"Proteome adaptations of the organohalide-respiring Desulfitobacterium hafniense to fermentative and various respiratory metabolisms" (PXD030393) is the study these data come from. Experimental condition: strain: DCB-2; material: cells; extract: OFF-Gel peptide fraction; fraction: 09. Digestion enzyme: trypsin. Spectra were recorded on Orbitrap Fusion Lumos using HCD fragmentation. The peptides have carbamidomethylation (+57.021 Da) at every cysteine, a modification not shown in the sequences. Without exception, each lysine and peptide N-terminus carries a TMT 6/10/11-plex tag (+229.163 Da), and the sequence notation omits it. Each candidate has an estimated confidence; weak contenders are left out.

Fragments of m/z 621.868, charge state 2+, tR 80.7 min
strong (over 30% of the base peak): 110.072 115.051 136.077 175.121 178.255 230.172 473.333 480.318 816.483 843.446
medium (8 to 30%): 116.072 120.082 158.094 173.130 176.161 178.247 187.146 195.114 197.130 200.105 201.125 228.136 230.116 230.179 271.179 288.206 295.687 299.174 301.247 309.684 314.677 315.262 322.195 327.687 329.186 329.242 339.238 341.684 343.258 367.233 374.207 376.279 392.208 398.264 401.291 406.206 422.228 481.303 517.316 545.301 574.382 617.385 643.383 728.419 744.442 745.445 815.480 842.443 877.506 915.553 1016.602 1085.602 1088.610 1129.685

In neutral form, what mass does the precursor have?
The value is 1241.721 Da, the product of (m/z − 1.00728) and 2.

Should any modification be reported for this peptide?
Negative.

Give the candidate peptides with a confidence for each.
HFNVDILR (very likely)

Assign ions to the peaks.
| m/z | ion |
|---|---|
| 110.072 | imm. H |
| 120.082 | imm. F |
| 158.094 | y1-NH3 |
| 175.121 | y1 |
| 230.172 | cleaved tag |
| 271.179 | y2-NH3 |
| 288.206 | y2 |
| 339.238 | a1 |
| 367.233 | b1 |
| 401.291 | y3 |
| 842.443 | b5 |

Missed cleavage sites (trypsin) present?
The peptide contains none.